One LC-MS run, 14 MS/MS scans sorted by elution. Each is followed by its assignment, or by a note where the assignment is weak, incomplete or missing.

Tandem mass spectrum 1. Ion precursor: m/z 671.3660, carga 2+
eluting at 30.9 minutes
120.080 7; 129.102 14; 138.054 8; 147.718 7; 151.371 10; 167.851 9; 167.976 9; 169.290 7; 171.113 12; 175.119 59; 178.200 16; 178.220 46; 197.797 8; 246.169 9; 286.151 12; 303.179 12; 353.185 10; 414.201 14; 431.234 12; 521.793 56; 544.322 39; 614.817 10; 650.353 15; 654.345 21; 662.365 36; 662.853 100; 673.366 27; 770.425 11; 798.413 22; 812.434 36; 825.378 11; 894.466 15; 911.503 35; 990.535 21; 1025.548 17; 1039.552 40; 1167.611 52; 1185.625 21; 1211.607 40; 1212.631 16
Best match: IGENVRELQQR
Assignment confidence: very high
Not ruled out: nothing close
Peak annotations: 175.12 y1 | 303.18 y2 | 431.23 y3 | 544.32 y4 | 673.37 y5 | 521.79 y8(2+) | 614.82 y10(2+) | 171.11 b2 | 414.20 b4 | 798.41 b7 | 911.50 b8 | 1039.55 b9 | 1167.61 b10 | 286.15 y2-NH3 | 812.43 y6-NH3 | 1025.55 y8-NH3 | 1211.61 y10-NH3 | 894.47 b8-NH3 | 662.37 precursor-H2O(2+) | 662.85 precursor-NH3(2+)

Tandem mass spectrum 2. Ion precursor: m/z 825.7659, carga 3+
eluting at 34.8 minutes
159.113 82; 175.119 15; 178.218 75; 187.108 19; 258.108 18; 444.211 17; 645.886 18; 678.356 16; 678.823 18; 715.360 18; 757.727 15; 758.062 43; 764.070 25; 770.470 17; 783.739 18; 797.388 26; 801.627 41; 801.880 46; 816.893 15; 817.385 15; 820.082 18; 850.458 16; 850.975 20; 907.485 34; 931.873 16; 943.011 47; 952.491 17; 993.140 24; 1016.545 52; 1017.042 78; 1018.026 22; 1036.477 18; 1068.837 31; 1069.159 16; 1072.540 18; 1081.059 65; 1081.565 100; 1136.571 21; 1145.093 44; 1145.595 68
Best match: SVQEFANC(cam)HLARAPNHAVVARK
Assignment confidence: high
Not ruled out: nothing close
Peak annotations: 850.46 y15(2+) | 907.49 y16(2+) | 943.01 y17(2+) | 1016.55 y18(2+) | 1081.06 y19(2+) | 1145.09 y20(2+) | 187.11 b2 | 444.21 b4 | 1072.54 y19-NH3(2+) | 1136.57 y20-NH3(2+) | 159.11 a2 | 820.08 precursor-NH3(3+) | 1017.04 y18(2+)+i | 1081.57 y19(2+)+i | 1145.60 y20(2+)+i

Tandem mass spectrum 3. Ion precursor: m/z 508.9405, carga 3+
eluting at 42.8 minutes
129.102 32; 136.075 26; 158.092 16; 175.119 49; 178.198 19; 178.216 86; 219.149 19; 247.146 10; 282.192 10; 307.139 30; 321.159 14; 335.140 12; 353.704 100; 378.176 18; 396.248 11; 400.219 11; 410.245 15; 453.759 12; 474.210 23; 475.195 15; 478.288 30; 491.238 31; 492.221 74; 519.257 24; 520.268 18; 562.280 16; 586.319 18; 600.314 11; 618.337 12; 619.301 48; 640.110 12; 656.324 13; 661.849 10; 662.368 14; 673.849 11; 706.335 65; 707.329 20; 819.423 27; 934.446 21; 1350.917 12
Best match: ALRHLDLSGNC(cam)LR
Assignment confidence: very high
Not ruled out: nothing close
Peak annotations: 175.12 y1 | 562.28 y4 | 619.30 y5 | 706.34 y6 | 819.42 y7 | 934.45 y8 | 478.29 b4 | 353.70 b6(2+) | 410.25 b7(2+) | 453.76 b8(2+) | 158.09 y1-NH3 | 661.85 y11-H2O(2+)

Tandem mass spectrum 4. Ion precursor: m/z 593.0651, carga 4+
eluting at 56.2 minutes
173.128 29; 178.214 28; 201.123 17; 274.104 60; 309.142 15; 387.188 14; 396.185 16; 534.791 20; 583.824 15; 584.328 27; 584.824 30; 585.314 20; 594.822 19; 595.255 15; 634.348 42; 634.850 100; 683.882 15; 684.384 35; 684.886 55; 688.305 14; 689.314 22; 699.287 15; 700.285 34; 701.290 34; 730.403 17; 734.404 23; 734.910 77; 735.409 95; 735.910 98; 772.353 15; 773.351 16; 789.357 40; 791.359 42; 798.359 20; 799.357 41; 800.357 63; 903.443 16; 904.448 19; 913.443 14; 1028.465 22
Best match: MRPSTDTITVTVENSHGLRVR
Assignment confidence: high
Not ruled out: nothing close
Peak annotations: 583.82 y10(2+) | 634.35 y11(2+) | 683.88 y12(2+) | 734.40 y13(2+) | 688.31 b6 | 789.36 b7

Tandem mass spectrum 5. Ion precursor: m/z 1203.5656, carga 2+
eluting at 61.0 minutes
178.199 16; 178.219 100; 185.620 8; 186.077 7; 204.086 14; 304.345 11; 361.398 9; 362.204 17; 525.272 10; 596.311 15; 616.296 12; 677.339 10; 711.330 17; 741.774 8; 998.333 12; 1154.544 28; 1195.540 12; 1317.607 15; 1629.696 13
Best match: LKTQFNNNEYSQDLDAYNTK
Assignment confidence: high
Not ruled out: nothing close
Peak annotations: 362.20 y3 | 525.27 y4 | 596.31 y5 | 711.33 y6 | 1154.54 y10 | 1317.61 y11

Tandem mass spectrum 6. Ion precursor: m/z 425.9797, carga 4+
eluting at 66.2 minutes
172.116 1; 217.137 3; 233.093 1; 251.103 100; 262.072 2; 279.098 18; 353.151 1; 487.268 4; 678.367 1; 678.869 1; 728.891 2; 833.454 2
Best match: MLTSERVFIHPGWK
Assignment confidence: low
Not ruled out: nothing close
Peak annotations: 487.27 y4 | 678.37 y11(2+) | 728.89 y12(2+) | 217.14 a2 | 678.87 y11(2+)+i

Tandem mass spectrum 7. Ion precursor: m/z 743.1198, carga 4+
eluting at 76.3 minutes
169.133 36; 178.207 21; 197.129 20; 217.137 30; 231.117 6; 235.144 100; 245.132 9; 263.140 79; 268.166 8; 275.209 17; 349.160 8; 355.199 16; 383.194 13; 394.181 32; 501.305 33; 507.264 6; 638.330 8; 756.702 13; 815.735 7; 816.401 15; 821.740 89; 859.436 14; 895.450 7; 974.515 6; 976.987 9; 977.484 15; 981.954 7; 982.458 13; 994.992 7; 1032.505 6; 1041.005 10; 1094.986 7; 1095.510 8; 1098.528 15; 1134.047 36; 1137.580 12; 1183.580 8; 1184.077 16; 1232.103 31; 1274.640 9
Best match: YVMLPVADQYNC(cam)IKHYEGSTVPEKK
Assignment confidence: very high
Not ruled out: nothing close
Peak annotations: 275.21 y2 | 501.31 y4 | 974.52 y9 | 1137.58 y10 | 1274.64 y11 | 895.45 y15(2+) | 976.99 y16(2+) | 1041.01 y17(2+) | 1098.53 y18(2+) | 1134.05 y19(2+) | 1183.58 y20(2+) | 1232.10 y21(2+) | 821.74 y21(3+) | 859.44 y22(3+) | 263.14 b2 | 394.18 b3 | 507.26 b4 | 1032.51 y17-NH3(2+) | 245.13 b2-H2O | 235.14 a2 | 169.13 PV-CO internal | 197.13 PV internal | 231.12 VM internal | 268.17 PVA internal | 355.20 PEK internal | 383.19 PVAD internal | 977.48 y16(2+)+i | 1184.08 y20(2+)+i

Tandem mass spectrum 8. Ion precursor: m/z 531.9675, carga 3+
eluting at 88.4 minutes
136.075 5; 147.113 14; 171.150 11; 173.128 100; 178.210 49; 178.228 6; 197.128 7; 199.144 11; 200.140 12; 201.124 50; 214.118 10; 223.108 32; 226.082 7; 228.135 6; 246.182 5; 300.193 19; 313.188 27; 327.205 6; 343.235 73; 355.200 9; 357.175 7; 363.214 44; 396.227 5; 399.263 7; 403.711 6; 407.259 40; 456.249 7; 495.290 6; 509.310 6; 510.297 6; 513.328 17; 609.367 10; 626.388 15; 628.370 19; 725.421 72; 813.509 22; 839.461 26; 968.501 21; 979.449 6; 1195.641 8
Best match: TVVVNIENPDGIPVK
Assignment confidence: very high
Not ruled out: nothing close
Peak annotations: 147.11 y1 | 246.18 y2 | 343.24 y3 | 628.37 y6 | 725.42 y7 | 363.21 y7(2+) | 839.46 y8 | 968.50 y9 | 1195.64 y11 | 201.12 b2 | 300.19 b3 | 399.26 b4 | 626.39 b6 | 495.29 b5-H2O | 609.37 b6-NH3 | 173.13 a2 | 171.15 VV-CO internal | 197.13 PV internal | 199.14 VV internal | 200.14 NI-CO internal | 214.12 VN internal | 228.14 NI internal | 313.19 VVN internal | 327.21 VNI internal | 357.18 NIE internal | 456.25 VNIE internal

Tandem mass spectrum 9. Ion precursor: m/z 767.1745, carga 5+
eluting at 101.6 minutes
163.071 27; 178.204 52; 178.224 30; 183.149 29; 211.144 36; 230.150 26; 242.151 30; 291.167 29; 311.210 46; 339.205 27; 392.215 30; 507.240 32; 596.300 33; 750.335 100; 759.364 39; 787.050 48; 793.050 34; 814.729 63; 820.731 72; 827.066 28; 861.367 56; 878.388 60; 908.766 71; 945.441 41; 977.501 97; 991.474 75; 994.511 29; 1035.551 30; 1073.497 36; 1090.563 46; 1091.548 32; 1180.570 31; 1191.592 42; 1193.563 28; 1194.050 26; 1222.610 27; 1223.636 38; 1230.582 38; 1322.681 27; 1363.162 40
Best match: APGIWLLHC(cam)HVTDHIHAGMETTYTVLQNEDTKSG
Assignment confidence: high
Not ruled out: nothing close
Peak annotations: 163.07 y2 | 291.17 y3 | 392.22 y4 | 507.24 y5 | 750.34 y7 | 878.39 y8 | 991.47 y9 | 1191.59 y11 | 596.30 y11(2+) | 339.21 b4 | 759.36 b20(3+) | 793.05 b21(3+) | 861.37 y8-NH3 | 1073.50 y10-NH3 | 1230.58 b22-H2O(2+) | 311.21 a4

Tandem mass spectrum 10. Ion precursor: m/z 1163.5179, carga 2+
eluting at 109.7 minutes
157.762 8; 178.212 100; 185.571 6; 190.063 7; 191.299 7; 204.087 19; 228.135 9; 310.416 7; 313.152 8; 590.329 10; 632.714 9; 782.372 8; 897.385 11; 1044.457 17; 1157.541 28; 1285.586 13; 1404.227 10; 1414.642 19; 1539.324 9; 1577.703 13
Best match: AAC(cam)TQLHDFLQEYGTQGC(cam)QV
Assignment confidence: high
Not ruled out: nothing close
Peak annotations: 782.37 b7 | 897.39 b8 | 1044.46 b9 | 1157.54 b10 | 1285.59 b11 | 1414.64 b12 | 1577.70 b13 | 228.14 y2-H2O

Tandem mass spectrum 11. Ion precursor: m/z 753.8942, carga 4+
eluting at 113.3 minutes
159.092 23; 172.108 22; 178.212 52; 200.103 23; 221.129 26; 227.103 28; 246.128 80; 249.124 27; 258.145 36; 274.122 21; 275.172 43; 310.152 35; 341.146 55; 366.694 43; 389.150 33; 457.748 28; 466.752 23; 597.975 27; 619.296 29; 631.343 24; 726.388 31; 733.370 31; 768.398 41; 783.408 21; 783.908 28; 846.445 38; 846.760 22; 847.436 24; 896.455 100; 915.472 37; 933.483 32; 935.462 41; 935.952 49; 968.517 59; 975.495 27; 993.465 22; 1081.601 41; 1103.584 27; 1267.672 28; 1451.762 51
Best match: QAVGSGHLLSLGTPENPSWLSLHLQDQK
Assignment confidence: high
Not ruled out: nothing close
Peak annotations: 275.17 y2 | 631.34 y5 | 768.40 y6 | 968.52 y8 | 1081.60 y9 | 1267.67 y10 | 1451.76 y12 | 726.39 y12(2+) | 783.41 y13(2+) | 896.46 y15(2+) | 597.98 y15(3+) | 975.50 y17(2+) | 200.10 b2 | 258.15 y2-NH3 | 619.30 b7-H2O | 310.15 b7-H2O(2+) | 733.37 b8-NH3 | 366.69 b8-H2O(2+) | 846.45 b9-NH3 | 933.48 b10-NH3 | 466.75 b10-H2O(2+) | 1103.58 b12-NH3 | 172.11 a2 | 227.10 PE internal | 341.15 PEN internal | 159.09 W immonium | 783.91 y13(2+)+i

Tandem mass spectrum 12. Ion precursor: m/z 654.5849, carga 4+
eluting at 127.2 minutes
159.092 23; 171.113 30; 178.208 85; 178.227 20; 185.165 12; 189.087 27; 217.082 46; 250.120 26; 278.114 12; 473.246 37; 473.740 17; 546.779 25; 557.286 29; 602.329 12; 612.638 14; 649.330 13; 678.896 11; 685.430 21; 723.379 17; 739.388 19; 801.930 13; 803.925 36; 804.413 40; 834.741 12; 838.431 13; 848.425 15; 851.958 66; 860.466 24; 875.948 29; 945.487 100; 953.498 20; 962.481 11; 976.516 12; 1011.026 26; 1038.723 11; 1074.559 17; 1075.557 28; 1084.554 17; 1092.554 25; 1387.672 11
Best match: VANYFDWISYHVGRPLISQHNV
Assignment confidence: high
Not ruled out: nothing close
Peak annotations: 803.93 y14(2+) | 860.47 y15(2+) | 953.50 y16(2+) | 1011.03 y17(2+) | 1084.55 y18(2+) | 723.38 y18(3+) | 171.11 b2 | 851.96 y15-NH3(2+) | 1075.56 y18-H2O(2+) | 159.09 W immonium

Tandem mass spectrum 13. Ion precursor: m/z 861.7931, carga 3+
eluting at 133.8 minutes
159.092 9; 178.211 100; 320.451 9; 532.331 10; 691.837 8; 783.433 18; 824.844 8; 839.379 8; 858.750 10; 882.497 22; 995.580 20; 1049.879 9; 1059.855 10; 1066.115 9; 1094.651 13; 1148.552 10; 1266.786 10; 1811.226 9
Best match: LGAWEKDLSSETTAVLVNHMLLR
Assignment confidence: low
Not ruled out: nothing close
Peak annotations: 532.33 y4 | 783.43 y6 | 882.50 y7 | 995.58 y8 | 1094.65 y9 | 159.09 W immonium

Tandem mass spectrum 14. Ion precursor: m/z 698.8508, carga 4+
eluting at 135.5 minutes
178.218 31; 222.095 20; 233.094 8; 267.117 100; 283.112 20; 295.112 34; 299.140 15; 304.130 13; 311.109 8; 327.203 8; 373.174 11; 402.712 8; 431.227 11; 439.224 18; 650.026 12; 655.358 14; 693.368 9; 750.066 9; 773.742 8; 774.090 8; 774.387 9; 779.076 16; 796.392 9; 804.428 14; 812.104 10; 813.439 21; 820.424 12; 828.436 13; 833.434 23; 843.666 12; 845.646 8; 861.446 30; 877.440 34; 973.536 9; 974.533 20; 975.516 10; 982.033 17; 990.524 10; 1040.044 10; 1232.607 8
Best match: MYYSAVDPTKDIFTGLIGPM(ox)KIC(cam)R
Assignment confidence: moderate
Not ruled out: M(ox)YYSAVDPTKDIFTGLIGPMKIC(cam)R (very low)
Localization is not certain.
Peak annotations for the first candidate: 820.42 y6 | 877.44 y7 | 439.22 y7(2+) | 990.52 y8 | 982.03 y17(2+) | 693.37 y18(3+) | 750.07 y20(3+) | 779.08 y21(3+) | 833.43 y22(3+) | 295.11 b2 | 813.44 y7-CH4SO | 267.12 a2 | 327.20 PTK internal | 373.17 SAVD internal

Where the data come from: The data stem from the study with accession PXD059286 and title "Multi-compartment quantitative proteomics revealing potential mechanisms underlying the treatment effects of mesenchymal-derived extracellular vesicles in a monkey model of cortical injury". This one is from Macaca mulatta. Sample conditions: material: depleted plasma; health: cortical injury of primary motor cortex; time: 14 days after injury (before second infusion). The proteins underwent trypsin digestion. Instrument: Orbitrap Fusion Lumos; fragmentation: HCD.